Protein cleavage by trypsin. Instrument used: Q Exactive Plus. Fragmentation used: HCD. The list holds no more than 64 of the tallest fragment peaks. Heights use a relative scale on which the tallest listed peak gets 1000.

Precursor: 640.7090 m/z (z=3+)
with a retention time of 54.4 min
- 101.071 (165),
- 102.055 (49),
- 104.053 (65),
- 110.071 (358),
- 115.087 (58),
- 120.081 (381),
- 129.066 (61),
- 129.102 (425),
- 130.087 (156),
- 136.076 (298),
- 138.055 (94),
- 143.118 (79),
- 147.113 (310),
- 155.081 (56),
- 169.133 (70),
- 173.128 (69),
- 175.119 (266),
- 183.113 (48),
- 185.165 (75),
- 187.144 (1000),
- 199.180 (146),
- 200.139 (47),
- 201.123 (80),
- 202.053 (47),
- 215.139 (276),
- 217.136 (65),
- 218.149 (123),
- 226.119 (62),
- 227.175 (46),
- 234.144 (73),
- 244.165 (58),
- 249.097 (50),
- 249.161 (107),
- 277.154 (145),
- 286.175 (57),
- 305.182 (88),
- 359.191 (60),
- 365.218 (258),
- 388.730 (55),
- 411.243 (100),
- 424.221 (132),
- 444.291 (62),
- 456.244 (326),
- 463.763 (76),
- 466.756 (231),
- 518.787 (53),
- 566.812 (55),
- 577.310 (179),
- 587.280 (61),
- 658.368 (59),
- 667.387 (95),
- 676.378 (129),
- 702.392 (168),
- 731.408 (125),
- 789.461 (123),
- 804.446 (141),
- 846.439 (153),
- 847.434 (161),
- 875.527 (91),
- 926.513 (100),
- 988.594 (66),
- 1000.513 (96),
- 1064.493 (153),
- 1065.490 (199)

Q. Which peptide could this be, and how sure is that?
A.
#1 GGVRPVTHQLSSLALVASK (very strong, 99%)

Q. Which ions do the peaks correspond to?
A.
129.102: y1-H2O
110.071: immonium H
147.113: y1
466.756: b9 2+
702.392: b14 2+
101.071: immonium Q
130.087: y1-NH3
804.446: b8
667.387: b7
305.182: y3
234.144: y2
988.594: y10
359.191: internal SSLA
286.175: y6-NH3 2+
566.812: b11 2+
Probably co-isolated: IIQHLVPASFR [z=2] - y1 175.119, b2 227.175, y5 577.310, y6 676.378, y7 789.461, y8 926.513